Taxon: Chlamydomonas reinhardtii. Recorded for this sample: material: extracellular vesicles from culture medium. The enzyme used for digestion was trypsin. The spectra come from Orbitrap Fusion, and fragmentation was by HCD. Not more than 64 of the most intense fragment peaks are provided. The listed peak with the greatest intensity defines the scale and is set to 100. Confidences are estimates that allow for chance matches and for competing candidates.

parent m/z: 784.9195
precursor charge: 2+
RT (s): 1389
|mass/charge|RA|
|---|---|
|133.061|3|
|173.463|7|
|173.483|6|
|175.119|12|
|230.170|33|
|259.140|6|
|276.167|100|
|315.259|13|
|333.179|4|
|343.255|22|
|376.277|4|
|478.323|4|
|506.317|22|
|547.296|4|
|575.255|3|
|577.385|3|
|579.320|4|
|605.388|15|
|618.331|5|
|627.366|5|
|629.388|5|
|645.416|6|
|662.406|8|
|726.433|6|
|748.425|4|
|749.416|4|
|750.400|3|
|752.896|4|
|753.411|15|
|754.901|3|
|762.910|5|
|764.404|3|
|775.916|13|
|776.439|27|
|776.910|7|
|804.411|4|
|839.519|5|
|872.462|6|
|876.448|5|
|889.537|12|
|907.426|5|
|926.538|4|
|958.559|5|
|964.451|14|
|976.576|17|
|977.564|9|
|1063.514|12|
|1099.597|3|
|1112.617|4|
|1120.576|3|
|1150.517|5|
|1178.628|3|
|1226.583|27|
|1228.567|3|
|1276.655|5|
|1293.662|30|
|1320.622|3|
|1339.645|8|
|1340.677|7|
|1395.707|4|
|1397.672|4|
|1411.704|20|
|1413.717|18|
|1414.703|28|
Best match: [+229.1629]-LYVGNLSW[+15.9949]DTR
How sure: highly likely, 90%
Alternatives: -
PTMs: a TMT 6/10/11-plex tag on the N-terminus and oxidation on W8; Molecular formula: C68[13C]4H110N17[15N]O21; Cleavages seen: 9 of 10; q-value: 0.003; Protein: RRM domain-containing protein (CHLRE_09g392350v5, A0A2K3DDE6); Location: 5-15; Protein's organism: Chlamydomonas reinhardtii; Measured neutral mass: 1567.824 Da
Labelled peaks: y1 175.119; y2 276.167; y7 907.426; y8 964.451; y9 1063.514; y10 1226.583; b1 343.255; b2 506.317; b3 605.388; b4 662.406; b6 889.537; b7 976.576; b8 1178.628; b9 1293.662; y2-NH3 259.140; y4-H2O 575.255; b7-H2O 958.559; b9-NH3 1276.655; a1 315.259; a2 478.323; a3 577.385; prec-H2O 2+ 775.916; tag ion 230.170